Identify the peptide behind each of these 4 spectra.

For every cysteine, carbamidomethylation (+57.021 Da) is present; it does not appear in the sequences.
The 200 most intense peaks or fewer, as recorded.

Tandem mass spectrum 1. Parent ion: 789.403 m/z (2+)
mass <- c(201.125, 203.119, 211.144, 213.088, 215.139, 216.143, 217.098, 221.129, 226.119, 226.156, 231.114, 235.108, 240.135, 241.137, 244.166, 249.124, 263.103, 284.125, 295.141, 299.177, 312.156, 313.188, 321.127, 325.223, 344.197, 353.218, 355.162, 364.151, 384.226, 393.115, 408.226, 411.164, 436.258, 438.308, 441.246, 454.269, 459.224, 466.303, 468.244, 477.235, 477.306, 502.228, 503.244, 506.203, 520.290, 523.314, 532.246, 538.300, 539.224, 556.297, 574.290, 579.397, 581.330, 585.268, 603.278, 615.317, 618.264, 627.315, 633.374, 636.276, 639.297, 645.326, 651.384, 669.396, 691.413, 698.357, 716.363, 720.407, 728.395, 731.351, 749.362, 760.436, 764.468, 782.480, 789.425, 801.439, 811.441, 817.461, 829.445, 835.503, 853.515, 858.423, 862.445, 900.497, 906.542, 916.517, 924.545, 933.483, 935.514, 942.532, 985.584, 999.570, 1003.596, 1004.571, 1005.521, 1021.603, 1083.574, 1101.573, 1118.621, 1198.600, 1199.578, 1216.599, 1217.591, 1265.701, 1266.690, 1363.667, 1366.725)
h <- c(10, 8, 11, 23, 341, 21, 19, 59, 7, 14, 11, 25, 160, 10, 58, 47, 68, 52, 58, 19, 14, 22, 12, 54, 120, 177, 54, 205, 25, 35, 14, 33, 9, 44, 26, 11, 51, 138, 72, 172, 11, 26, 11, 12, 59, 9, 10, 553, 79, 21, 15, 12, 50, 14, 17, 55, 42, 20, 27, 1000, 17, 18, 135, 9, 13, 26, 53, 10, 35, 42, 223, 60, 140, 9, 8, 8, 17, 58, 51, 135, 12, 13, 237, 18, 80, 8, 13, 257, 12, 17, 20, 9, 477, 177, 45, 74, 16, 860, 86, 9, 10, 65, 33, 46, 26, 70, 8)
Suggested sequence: EKMVDILAGPDAYR
Assignment confidence: 90%
Modifications: none; Monoisotopic mass: 1576.7919 Da; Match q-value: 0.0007; Protein match: Mitochondrial tRNA methylthiotransferase CDK5RAP1 (CDK5RAP1, Q96SZ6); Species: Homo sapiens; Residues whose order the peaks leave open: E1-D5, G9-R14
Ion assignments: 862.445 [y8]; 749.362 [y7]; 240.135 [b2-H2O]; 716.363 [b6]; 829.445 [b7]; 731.351 [y7-H2O]; 698.357 [b6-H2O]; 900.497 [b8]; 603.278 [b5]; 811.441 [b7-H2O]; 585.268 [b5-H2O]; 241.137 [b2-H2O+i]

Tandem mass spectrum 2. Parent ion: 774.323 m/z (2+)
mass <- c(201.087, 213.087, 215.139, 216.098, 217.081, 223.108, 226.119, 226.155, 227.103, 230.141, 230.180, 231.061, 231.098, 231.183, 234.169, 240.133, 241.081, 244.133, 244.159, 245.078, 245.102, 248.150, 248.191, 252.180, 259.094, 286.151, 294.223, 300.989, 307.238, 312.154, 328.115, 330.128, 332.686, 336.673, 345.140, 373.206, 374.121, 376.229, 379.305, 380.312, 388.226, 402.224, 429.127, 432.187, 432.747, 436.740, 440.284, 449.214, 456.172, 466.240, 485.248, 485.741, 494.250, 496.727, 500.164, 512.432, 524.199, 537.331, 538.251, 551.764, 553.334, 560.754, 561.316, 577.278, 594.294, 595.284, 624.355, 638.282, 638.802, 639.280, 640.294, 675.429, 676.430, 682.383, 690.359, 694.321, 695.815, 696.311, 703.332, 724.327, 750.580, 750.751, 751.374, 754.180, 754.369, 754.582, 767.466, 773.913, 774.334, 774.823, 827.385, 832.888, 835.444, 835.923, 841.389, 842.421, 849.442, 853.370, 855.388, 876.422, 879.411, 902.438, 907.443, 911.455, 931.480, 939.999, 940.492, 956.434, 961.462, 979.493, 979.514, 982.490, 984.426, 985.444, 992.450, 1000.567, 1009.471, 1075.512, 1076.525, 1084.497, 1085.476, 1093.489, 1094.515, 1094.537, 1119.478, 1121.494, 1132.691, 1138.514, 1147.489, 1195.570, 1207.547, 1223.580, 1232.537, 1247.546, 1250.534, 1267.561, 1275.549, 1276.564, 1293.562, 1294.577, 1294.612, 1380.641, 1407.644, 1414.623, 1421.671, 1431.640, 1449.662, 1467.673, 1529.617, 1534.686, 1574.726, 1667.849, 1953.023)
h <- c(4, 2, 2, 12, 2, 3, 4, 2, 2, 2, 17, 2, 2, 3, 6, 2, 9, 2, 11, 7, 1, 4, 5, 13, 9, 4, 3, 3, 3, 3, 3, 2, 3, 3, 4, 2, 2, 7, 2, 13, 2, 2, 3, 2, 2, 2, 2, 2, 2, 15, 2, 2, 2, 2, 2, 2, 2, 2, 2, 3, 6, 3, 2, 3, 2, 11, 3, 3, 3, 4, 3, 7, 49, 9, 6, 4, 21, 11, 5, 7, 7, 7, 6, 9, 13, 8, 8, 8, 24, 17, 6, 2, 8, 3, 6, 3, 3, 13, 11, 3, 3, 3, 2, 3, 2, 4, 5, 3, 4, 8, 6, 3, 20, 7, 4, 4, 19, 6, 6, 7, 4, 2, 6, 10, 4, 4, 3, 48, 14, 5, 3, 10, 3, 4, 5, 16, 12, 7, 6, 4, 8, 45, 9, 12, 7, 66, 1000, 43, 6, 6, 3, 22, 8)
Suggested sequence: S[Phospho]IEEREEEYQR
Assignment confidence: 90%
Modifications: phosphorylation on S1; Monoisotopic mass: 1546.6301 Da; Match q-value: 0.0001; Residues whose order the peaks leave open: Y9-R11
Ion assignments: 1138.514 [y8]; 1380.641 [y10]; 984.426 [b8-H3PO4]; 1009.471 [y7]; 1267.561 [y9]; 466.240 [y3]; 1147.489 [b9-H3PO4]; 853.370 [y6]; 1275.549 [b10-H3PO4]; 595.284 [y4]; 855.388 [b7-H3PO4]; 1276.564 [b10-H3PO4+i]; 724.327 [y5]; 1250.534 [y9-NH3]; 992.450 [y7-NH3]; 1121.494 [y8-NH3]; 286.151 [y2-NH3]; 638.282 [b10-H3PO4²⁺]; 560.754 [y8-H2O²⁺]; 312.154 [b3-H3PO4]; 577.278 [y4-H2O]; 496.727 [y7-NH3²⁺]; 449.214 [y3-NH3]

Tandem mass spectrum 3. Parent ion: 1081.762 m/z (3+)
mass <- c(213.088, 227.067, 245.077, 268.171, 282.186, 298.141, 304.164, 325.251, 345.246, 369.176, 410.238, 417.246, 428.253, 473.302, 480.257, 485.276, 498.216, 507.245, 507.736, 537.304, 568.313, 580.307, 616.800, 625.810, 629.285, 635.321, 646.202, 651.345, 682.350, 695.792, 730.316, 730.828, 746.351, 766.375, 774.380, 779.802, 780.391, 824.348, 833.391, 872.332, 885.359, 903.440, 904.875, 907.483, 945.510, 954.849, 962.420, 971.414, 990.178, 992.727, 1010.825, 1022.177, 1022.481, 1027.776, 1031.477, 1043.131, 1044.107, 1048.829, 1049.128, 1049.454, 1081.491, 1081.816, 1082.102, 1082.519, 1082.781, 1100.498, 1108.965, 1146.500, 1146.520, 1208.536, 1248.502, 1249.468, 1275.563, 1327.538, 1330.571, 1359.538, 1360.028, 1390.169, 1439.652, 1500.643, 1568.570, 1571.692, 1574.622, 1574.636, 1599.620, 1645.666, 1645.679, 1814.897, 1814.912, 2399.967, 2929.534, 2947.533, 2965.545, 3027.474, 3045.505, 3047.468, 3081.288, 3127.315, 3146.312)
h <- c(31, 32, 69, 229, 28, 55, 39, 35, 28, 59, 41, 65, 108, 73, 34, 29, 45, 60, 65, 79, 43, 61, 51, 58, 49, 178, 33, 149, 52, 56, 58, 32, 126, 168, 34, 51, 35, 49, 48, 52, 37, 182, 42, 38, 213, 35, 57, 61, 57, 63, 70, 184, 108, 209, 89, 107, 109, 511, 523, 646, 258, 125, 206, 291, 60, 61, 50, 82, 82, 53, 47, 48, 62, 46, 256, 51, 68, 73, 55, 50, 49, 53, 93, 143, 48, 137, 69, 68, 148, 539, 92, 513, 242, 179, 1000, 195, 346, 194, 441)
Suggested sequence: GLKEGM[Oxidation]NPSYDEYADS[Phospho]DEDQHDAYLER
Assignment confidence: 99%
Modifications: oxidation on M6 and phosphorylation on S16; Monoisotopic mass: 3242.2660 Da; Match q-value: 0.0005; Protein match: FACT complex subunit SSRP1 (SSRP1, Q08945); Species: Homo sapiens; Residues whose order the peaks leave open: G1-E4, M6-N7, P8-D11, E12-Y13, D15-S16, E26-R27
Ion assignments: 2399.967 [y20-H3PO4]; 903.440 [y7]; 766.375 [y6]; 651.345 [y5]; 1574.636 [y13-H3PO4]; 1645.666 [y14-H3PO4]; 746.351 [b7]; 428.253 [b4]; 1031.477 [y8]; 1146.520 [y9]; 1360.028 [y23-H3PO4²⁺+i]; 507.736 [y8-NH3²⁺]; 417.246 [y3]; 1275.563 [y10]; 580.307 [y4]; 507.245 [y8-H2O²⁺]; 730.316 [y12-H3PO4²⁺]; 695.792 [y11²⁺]; 1571.692 [b14]; 1208.536 [b11]; 682.350 [b7-CH4SO]; 872.332 [y14²⁺]; 1359.538 [y23-H3PO4²⁺]; 1500.643 [b13]; 629.285 [y10-H2O²⁺]; 1249.468 [y20²⁺]; 568.313 [b6-CH4SO]; 904.875 [y15-H3PO4²⁺]; 410.238 [b4-H2O]; 304.164 [y2]; 485.276 [b5]; 282.186 [b3-NH3]

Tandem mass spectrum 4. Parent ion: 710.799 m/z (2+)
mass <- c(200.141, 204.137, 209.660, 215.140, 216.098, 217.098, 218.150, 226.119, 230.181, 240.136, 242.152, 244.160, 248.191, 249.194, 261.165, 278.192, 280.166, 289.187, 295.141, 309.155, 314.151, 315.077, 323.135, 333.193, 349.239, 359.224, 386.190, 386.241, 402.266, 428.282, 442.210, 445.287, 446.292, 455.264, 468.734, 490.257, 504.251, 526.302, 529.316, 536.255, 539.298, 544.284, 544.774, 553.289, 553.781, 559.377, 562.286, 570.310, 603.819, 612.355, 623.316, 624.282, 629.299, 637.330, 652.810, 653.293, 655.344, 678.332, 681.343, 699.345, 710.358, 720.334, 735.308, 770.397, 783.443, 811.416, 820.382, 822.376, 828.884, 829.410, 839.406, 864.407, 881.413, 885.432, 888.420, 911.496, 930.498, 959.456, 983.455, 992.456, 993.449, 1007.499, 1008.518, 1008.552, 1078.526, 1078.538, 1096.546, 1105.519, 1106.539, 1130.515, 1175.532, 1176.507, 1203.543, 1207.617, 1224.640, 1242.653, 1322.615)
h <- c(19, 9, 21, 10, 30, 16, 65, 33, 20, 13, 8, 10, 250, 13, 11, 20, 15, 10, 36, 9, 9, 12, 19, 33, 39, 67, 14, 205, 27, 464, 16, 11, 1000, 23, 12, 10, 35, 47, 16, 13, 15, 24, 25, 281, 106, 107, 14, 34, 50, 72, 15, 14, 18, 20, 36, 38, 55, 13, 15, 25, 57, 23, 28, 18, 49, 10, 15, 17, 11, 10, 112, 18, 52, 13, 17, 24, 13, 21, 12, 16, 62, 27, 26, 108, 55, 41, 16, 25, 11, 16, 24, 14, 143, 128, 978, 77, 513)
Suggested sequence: FS[Phospho]PQKEAS[Phospho]PAAK
Assignment confidence: 90%
Modifications: phosphorylation on S2 and phosphorylation on S8; Monoisotopic mass: 1419.5837 Da; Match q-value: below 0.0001; Protein match: E3 ubiquitin-protein ligase RAD18 (RAD18, Q9NS91); Species: Homo sapiens; Residues whose order the peaks leave open: F1-S2, P3-Q4, K5-E6, A7-S8, A11-K12
Ion assignments: 386.241 [y4]; 1008.552 [y10-H3PO4]; 218.150 [y2]; 655.344 [y7-H3PO4]; 881.413 [y8]; 783.443 [y8-H3PO4]; 526.302 [y6-H3PO4]; 570.310 [b5-H3PO4]; 735.308 [y7-H2O]; 699.345 [b6-H3PO4]; 911.496 [y9-H3PO4]; 1175.532 [y11-H3PO4]; 455.264 [y5-H3PO4]; 200.141 [y2-H2O]; 864.407 [y8-NH3]; 770.397 [b7-H3PO4]; 992.456 [y9-NH3]; 217.098 [b2-H3PO4]; 442.210 [b4-H3PO4]; 624.282 [y6]; 1176.507 [b11-H3PO4]; 315.077 [b2]; 1106.539 [y10]; 289.187 [y3]; 314.151 [b3-H3PO4]

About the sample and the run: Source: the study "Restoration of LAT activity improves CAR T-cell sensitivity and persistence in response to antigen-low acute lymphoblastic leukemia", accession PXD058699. Species of origin: Homo sapiens. The digest was prepared with trypsin. The measurements were made on Q Exactive HF-X. The software merged each recognised isotope cluster into one peak at charge 1.